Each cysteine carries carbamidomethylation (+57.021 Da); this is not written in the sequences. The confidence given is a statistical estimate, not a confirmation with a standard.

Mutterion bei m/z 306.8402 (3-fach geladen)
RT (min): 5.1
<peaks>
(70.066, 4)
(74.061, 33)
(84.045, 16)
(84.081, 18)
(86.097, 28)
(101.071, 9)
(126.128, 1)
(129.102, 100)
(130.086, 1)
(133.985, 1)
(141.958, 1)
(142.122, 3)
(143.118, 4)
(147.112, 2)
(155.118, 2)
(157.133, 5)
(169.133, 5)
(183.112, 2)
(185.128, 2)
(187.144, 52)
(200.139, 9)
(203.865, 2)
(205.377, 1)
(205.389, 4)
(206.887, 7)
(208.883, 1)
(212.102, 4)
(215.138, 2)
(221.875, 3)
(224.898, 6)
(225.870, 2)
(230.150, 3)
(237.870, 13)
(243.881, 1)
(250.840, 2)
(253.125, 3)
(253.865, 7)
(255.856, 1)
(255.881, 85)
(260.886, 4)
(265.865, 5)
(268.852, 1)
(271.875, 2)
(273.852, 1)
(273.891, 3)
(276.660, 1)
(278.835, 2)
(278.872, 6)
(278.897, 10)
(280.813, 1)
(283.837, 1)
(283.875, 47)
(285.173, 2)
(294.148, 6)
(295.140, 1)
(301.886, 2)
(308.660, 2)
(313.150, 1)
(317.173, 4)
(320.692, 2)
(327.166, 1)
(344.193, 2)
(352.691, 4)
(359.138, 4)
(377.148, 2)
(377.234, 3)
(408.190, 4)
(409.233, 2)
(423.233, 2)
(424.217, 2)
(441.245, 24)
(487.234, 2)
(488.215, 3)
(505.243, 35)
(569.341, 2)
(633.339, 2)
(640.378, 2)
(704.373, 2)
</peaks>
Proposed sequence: TLAKPNM[+15.9949]K
Confidence: 99%
Modified residues: oxidation on M7
Monoisotopic mass: 917.5004 Da
Backbone bonds with an ion: 7 of 7
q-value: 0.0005
Protein match: Trifunctional enzyme subunit beta, mitochondrial (Hadhb, Q99JY0)
Species: Mus musculus
Residues whose order the peaks leave open: none
Peaks accounted for:
- immonium P, 70.066
- y(1)++, 74.061
- immonium K-NH3, 84.081
- immonium L/I, 86.097
- y(1)-H2O, 129.102
- y(1)-NH3, 130.086
- y(1), 147.112
- a(2), 187.144
- b(2), 215.138
- y(2)-CH4SO, 230.150
- y(4)++, 253.125
- y(5)-CH4SO++, 285.173
- y(2), 294.148
- y(5)-NH3++, 308.660
- y(5)++, 317.173
- y(6)-CH4SO++, 320.692
- y(3)-CH4SO, 344.193
- y(6)++, 352.691
- PNM[+15.9949] internal, 359.138
- y(7)-CH4SO++, 377.234
- y(3), 408.190
- y(7)++, 409.233
- y(4)-CH4SO, 441.245
- y(4)-H2O, 487.234
- y(4)-NH3, 488.215
- y(4), 505.243
- y(5)-CH4SO, 569.341
- y(5), 633.339
- y(6)-CH4SO, 640.378
- y(6), 704.373

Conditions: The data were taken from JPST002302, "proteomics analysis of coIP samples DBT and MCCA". Sample source (organism): Mus musculus. Experimental condition: treatment: IgG control pull-down. Enzyme: trypsin. Fragmentation by HCD; spectra measured on Q Exactive.